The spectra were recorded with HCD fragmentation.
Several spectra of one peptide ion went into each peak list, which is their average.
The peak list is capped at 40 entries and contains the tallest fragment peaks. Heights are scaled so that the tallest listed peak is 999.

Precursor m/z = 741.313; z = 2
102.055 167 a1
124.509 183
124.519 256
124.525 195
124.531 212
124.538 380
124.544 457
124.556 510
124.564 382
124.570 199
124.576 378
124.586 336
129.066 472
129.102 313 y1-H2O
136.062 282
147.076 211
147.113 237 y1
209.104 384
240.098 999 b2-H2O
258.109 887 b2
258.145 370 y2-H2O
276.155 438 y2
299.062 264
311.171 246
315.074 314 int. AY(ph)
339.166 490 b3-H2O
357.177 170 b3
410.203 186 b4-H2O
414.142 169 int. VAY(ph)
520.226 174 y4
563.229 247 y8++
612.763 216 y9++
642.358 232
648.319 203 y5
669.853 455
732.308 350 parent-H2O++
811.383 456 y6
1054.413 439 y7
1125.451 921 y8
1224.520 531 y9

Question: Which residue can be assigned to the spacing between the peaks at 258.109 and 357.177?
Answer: The separation is 99.068, consistent with valine (V) at residue mass 99.068.

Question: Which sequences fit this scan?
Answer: EQVAY(ph)YKEDEK
P(correct): 95%